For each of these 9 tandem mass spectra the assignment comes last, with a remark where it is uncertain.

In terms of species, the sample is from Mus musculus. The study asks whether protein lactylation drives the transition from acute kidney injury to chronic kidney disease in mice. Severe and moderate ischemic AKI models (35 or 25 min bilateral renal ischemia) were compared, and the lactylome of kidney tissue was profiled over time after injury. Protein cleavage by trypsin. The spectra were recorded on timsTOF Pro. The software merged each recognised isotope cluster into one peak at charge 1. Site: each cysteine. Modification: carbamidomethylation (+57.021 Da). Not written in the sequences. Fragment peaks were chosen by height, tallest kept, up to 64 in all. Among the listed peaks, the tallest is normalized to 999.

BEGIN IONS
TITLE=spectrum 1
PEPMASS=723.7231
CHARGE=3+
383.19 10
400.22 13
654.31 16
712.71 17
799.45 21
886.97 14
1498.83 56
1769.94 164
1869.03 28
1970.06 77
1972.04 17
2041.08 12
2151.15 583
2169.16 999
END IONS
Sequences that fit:
- QATVGDVNTDRPGLLDLK[Lactyl]GK, 0.35
Precursor neutral mass: 2168.147 Da
Annotated peaks: 2169.16 -> precursor; 1769.94 -> y16; 1970.06 -> y18; 1498.83 -> y13; 1869.03 -> y17; 799.45 -> y14^2; 654.31 -> b7-NH3; 400.22 -> b4; 2041.08 -> y19; 383.19 -> b4-NH3

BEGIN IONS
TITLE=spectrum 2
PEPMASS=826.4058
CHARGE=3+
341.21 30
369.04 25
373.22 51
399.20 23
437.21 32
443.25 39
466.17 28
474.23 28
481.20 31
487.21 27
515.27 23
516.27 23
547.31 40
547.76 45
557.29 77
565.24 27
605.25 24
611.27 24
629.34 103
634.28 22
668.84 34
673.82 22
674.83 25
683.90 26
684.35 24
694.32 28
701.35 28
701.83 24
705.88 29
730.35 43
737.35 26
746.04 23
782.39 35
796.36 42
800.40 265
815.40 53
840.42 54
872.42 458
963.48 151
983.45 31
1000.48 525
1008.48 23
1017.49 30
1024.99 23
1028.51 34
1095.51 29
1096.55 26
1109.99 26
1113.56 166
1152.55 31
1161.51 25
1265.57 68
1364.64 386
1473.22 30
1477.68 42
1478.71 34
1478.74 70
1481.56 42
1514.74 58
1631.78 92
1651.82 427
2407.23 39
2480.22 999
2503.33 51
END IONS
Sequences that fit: unknown
Precursor neutral mass: 2476.196 Da

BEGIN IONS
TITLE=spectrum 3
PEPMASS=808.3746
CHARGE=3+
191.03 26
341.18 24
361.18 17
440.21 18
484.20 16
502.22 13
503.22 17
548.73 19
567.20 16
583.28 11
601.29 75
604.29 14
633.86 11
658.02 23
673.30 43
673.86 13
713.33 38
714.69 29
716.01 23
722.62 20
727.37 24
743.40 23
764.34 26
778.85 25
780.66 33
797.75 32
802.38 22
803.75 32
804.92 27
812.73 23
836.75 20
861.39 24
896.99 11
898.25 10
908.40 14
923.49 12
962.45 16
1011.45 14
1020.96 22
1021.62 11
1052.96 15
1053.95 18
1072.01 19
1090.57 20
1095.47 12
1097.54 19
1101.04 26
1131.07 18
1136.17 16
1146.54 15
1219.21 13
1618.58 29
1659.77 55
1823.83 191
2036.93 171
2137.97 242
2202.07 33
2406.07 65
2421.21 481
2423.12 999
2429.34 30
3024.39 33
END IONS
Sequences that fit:
- DGLTDVYNK[Lactyl]IHMGNCAENTAK, 0.40
Precursor neutral mass: 2422.102 Da
Annotated peaks: 2423.12 -> precursor; 2137.97 -> y18; 2036.93 -> y17; 601.29 -> b6; 1659.77 -> y14; 673.30 -> y12^2; 713.33 -> y18^3; 764.34 -> b7; 484.20 -> b5-H2O; 1052.96 -> b18^2; 502.22 -> b5; 1095.47 -> y10; 583.28 -> b6-H2O

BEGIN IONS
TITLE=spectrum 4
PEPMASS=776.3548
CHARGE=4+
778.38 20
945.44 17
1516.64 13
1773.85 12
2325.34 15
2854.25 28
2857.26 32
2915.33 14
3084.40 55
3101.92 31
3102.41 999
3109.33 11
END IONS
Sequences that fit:
- ADGTCHVTTASLDGESSHK[hydroxyisobutyryl]THYAVQDTK, 0.20
- ADGTCHVTTASLDGESSHKTHYAVQDTK[hydroxyisobutyryl], 0.10
The doubt is over which residue is modified.
Precursor neutral mass: 3101.390 Da
Annotated peaks (top candidate): 3102.41 -> precursor; 1773.85 -> y15

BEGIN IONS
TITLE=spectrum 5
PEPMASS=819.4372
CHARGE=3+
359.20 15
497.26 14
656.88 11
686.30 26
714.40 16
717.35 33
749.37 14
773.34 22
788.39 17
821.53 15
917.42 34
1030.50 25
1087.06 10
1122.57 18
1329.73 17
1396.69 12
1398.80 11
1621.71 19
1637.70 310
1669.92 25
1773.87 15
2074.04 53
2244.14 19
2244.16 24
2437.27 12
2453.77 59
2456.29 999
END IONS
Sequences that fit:
- LVAVSK[hydroxyisobutyryl]TKPADMVIEAYGHGQR, 0.25
- LVAVSKTK[hydroxyisobutyryl]PADMVIEAYGHGQR, 0.10
The doubt is over which residue is modified.
Precursor neutral mass: 2455.290 Da
Annotated peaks (top candidate): 2456.29 -> precursor; 2074.04 -> y18; 917.42 -> y8; 717.35 -> y6; 1030.50 -> y9; 2244.14 -> y20; 1122.57 -> y20^2; 788.39 -> y7; 497.26 -> y4; 1087.06 -> y19^2

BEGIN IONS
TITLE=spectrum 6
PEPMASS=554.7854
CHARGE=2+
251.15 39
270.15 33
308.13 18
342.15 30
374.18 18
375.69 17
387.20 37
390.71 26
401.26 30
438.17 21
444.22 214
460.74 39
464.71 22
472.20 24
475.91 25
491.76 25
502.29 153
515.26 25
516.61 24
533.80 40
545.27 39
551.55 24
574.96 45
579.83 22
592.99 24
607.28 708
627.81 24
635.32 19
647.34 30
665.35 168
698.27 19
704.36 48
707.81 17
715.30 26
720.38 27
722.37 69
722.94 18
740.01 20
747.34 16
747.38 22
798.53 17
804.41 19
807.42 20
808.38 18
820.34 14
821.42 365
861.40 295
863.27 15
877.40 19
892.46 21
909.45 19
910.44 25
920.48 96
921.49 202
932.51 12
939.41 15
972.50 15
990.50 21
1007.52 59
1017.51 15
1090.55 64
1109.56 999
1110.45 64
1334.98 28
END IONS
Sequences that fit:
- TSVK[hydroxyisobutyryl]YGPDR, 0.90
Elemental formula: C48H77N13O17
Calculated monoisotopic mass: 1107.5560 Da
Backbone bonds with an ion: 6 of 8
Taxon: Mus musculus
Precursor neutral mass: 1107.556 Da
Residues whose order the peaks leave open: P7-R9
Annotated peaks: 607.28 -> y5; 821.42 -> y6; 444.22 -> y4; 665.35 -> b5; 502.29 -> b4; 920.48 -> y7; 722.37 -> b6; 1007.52 -> y8; 704.36 -> b6-H2O; 460.74 -> y7^2; 387.20 -> y3; 270.15 -> b3-H2O; 647.34 -> b5-H2O; 990.50 -> y8-NH3

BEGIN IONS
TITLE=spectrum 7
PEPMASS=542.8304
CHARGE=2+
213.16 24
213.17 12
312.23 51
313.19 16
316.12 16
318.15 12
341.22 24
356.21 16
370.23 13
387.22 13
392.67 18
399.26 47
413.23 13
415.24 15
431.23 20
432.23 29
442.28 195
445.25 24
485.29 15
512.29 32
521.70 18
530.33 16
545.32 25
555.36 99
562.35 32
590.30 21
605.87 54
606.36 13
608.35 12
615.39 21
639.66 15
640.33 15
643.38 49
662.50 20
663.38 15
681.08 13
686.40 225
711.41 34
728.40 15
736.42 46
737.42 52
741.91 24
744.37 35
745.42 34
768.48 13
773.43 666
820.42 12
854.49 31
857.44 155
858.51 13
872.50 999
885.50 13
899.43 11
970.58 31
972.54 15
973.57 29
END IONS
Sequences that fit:
- IVVSMLPAVR, 0.99
Elemental formula: C49H89N13O12S
Calculated monoisotopic mass: 1083.6474 Da
Backbone bonds with an ion: 5 of 9
Taxon: Mus musculus
Precursor neutral mass: 1083.646 Da
Residues whose order the peaks leave open: I1-V2, P7-R10
Annotated peaks: 872.50 -> y8; 773.43 -> y7; 686.40 -> y6; 442.28 -> y4; 555.36 -> y5; 312.23 -> b3; 643.38 -> b6; 399.26 -> b4; 512.29 -> b5-H2O; 854.49 -> y8-H2O; 213.16 -> b2; 431.23 -> int. VSML; 387.22 -> y7^2; 318.15 -> int. VSM

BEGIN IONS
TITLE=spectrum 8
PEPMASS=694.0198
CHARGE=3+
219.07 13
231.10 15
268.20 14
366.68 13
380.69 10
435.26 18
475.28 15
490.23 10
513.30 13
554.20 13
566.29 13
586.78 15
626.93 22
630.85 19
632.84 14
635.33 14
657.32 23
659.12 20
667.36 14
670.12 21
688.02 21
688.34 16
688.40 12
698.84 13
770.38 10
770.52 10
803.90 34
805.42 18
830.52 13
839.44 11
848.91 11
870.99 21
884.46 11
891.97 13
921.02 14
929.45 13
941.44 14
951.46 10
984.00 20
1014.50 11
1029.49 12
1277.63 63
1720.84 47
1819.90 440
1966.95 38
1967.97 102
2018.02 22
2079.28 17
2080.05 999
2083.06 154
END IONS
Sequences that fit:
- IFVNK[hydroxyisobutyryl]DLHSFNEDFLR, 0.40
Precursor neutral mass: 2079.038 Da
Annotated peaks: 2080.05 -> precursor; 1819.90 -> y14; 1277.63 -> y10; 1720.84 -> y13; 1966.95 -> y15; 803.90 -> y12^2; 688.02 -> precursor-H2O^3; 984.00 -> y15^2; 435.26 -> y3; 688.34 -> precursor-NH3^3; 635.33 -> b10-H2O^2; 688.40 -> b5

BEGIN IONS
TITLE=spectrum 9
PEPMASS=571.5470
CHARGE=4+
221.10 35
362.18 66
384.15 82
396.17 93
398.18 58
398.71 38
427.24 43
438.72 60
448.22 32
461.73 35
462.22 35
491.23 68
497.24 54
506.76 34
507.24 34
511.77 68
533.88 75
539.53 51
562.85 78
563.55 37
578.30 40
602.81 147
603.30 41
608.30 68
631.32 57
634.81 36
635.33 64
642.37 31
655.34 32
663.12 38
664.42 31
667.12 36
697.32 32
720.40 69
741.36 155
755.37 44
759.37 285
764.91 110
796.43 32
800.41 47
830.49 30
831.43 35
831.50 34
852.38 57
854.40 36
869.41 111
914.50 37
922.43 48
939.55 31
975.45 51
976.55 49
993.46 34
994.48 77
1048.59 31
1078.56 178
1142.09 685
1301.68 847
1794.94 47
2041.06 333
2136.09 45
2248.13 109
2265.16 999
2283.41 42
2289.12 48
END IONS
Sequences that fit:
- ELHDLFNLPHDRPYFK[hydroxyisobutyryl]R, 0.65
Precursor neutral mass: 2282.159 Da
Annotated peaks: 1301.68 -> y9; 1142.09 -> precursor^2; 602.81 -> y8^2; 869.41 -> b7; 764.91 -> y11^2; 608.30 -> b5; 362.18 -> b3-H2O; 635.33 -> y14^3; 852.38 -> b7-NH3; 2136.09 -> y16-H2O; 755.37 -> b6; 603.30 -> int. PHDRP; 796.43 -> y5